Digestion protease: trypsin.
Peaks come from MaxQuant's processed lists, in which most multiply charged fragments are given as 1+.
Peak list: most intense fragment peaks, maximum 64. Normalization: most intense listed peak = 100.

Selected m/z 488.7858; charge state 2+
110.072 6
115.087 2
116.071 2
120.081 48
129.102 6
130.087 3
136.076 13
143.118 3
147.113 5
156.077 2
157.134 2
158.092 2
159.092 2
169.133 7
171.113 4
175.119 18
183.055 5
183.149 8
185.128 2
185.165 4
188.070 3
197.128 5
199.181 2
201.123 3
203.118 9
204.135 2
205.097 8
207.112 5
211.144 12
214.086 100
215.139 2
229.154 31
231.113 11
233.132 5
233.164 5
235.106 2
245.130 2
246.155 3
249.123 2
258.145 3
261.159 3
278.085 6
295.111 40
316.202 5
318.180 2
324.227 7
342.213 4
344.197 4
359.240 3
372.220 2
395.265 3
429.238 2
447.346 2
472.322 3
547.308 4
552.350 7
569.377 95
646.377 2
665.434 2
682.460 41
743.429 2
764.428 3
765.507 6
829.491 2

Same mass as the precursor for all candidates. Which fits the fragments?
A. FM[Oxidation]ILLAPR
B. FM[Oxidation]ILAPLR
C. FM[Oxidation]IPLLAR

C; FM[Oxidation]IPLLAR. The b and y ion matches total 5 for A, 5 for B and 8 for C.

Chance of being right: 0.99
Annotated peaks:
569.38	y5
120.08	immonium F
682.46	y6
295.11	b2
175.12	y1
211.14	int IP
231.11	b2-CH4SO
183.15	int IP-CO
324.23	int IPL
552.35	y5-NH3
344.20	b3-CH4SO
342.21	y3-NH3
359.24	y3
395.27	int PLLA
472.32	y4
246.16	y2
158.09	y1-NH3
665.43	y6-NH3
157.13	int LA-CO
185.13	int LA
829.49	y7